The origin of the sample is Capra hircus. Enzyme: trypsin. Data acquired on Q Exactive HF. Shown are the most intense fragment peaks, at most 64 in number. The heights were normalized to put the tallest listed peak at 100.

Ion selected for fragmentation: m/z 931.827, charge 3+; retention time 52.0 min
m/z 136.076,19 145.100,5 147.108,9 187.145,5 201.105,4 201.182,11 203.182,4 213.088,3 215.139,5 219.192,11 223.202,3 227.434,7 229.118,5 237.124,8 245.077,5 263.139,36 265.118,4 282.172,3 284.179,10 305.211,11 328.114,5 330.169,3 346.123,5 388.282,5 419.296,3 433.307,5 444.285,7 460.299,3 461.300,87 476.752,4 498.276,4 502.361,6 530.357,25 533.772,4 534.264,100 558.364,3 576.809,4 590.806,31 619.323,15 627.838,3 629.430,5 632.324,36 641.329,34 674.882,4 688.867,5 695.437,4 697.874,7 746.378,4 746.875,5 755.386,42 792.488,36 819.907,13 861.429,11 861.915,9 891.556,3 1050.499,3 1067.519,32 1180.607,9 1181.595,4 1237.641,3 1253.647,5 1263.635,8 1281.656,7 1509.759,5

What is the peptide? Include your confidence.
1) [iTRAQ8plex]-RPC[Carbamidomethyl]FSDLTLDETYVPK[iTRAQ8plex]PF (very high)

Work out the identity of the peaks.
b(6) 2+: 534.26
b(10) 2+: 755.39
y(2): 263.14
b(8)-H2O 2+: 632.32
y(4): 792.49
b(8) 2+: 641.33
b(6): 1067.52
b(7) 2+: 590.81
int(PK[iTRAQ8plex]): 530.36
Y immonium: 136.08
b(11) 2+: 819.91
b(12)-H2O 2+: 861.43
intact tag: 305.21
b(12)-NH3 2+: 861.92
b(7): 1180.61
b(8)-H2O: 1263.64
int(TY-CO): 237.12
b(8): 1281.66
b(9) 2+: 697.87
int(PK[iTRAQ8plex]-CO): 502.36
int(DET-H2O): 328.11
b(10): 1509.76
int(DE): 245.08
int(LT): 215.14
b(9)-H2O 2+: 688.87
b(10)-NH3 2+: 746.88
int(DET): 346.12
int(VPK[iTRAQ8plex]): 629.43
int(DL): 229.12
int(LT-CO): 187.15
int(TY): 265.12
y(3): 695.44
b(5) 2+: 476.75
b(10)-H2O 2+: 746.38
b(6)-NH3: 1050.50
b(2): 558.36
y(5): 891.56